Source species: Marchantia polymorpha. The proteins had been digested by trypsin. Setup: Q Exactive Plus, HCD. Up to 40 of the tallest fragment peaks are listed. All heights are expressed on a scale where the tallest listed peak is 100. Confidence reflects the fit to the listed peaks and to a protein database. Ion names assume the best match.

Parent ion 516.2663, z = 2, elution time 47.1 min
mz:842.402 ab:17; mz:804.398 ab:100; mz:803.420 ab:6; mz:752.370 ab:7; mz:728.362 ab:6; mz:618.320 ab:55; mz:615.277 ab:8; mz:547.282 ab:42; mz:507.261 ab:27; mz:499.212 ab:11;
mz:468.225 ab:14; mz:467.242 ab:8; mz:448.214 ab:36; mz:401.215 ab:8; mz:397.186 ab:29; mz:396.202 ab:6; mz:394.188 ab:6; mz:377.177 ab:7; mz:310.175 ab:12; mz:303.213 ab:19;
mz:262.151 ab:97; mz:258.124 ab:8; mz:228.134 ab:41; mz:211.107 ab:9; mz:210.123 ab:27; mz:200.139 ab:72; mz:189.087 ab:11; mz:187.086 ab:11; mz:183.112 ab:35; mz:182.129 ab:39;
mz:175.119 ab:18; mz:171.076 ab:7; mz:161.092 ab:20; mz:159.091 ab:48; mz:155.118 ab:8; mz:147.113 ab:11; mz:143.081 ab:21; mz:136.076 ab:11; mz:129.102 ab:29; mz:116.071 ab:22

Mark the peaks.
175.119 = y1 +R, 262.151 = y2 +S, 377.177 = y3 +D, 448.214 = y4 +A, 547.282 = y5 +V, 618.320 = y6 +A, 804.398 = y7 +W, 228.134 = b2 +QV, 394.188 = y7-NH3^2, 210.123 = b2-H2O, 211.107 = b2-NH3, 396.202 = b3-H2O, 397.186 = b3-NH3, 467.242 = b4-H2O, 468.225 = b4-NH3, 752.370 = b7-H2O, 200.139 = a2, 507.261 = prec-H2O^2, 258.124 = internal-WA, 159.091 = Imm-W

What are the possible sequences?
QVWAVADSR (prob. 99%)

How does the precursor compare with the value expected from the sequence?
By calculation the m/z is 516.2671, which means an error of -1.5 ppm.

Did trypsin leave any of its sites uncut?
Count: 0.

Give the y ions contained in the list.
y1, y2, y3, y4, y5, y6 and y7.

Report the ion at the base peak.
It is y7 at m/z 804.398: the last 7 residues (WAVADSR), charge 1+.